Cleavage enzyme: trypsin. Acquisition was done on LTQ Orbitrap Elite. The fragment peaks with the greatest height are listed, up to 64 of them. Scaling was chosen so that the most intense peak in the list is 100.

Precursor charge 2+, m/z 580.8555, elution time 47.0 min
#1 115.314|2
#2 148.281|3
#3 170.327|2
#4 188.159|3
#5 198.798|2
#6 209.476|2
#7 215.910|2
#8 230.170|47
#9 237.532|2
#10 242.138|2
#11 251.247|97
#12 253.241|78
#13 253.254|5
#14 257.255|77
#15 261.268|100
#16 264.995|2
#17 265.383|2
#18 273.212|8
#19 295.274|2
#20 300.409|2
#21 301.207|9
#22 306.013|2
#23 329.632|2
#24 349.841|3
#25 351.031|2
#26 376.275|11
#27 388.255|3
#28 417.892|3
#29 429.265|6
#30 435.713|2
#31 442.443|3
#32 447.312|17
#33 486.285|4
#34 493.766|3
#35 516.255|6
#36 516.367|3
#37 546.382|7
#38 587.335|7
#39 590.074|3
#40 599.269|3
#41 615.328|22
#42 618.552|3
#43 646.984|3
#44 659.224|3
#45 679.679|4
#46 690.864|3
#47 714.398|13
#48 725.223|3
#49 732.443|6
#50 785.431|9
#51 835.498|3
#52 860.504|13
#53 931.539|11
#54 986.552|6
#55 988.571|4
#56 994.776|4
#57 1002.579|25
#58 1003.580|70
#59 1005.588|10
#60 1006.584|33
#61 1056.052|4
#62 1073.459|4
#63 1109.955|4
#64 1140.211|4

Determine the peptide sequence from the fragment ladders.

Converting the precursor at m/z 580.8555 (2+) to neutral mass gives 1159.696 Da.

In the y series, reading runs from the C-terminus and begins at water plus a proton (19.018):
y1 376.275: +357.257 = K(+229.16)
y2 447.312: +71.037 = A
y3 546.382: +99.070 = V
y? 732.443: +186.061 = perhaps W, or A + D, or E + G (order unknown)
y? 860.504: +128.061 = Q
Step from the final y ion to the whole peptide (MH+): 300.20 = A with the terminal +229.16

b series from the N-terminal end, starting value H+ (1.007):
b1 301.207: +300.200 = A with the terminal +229.16
b2 429.265: +128.058 = Q
b3 486.285: +57.020 = G
b4 615.328: +129.043 = E
b5 714.398: +99.070 = V
b6 785.431: +71.033 = A
MH+ - H2O - last b ion: 357.26 = K(+229.16)

The spectrum is assigned to [+229.1629]-AQGEVAK[+229.1629], calculated mass 1159.697 Da.

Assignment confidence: confident
Fragment assignments: 230.170 [whole tag], 615.328 [b4], 447.312 [y2], 714.398 [b5], 860.504 [y6], 376.275 [y1], 301.207 [b1], 785.431 [b6], 273.212 [a1], 546.382 [y3], 587.335 [a4], 429.265 [b2], 732.443 [y5], 486.285 [b3]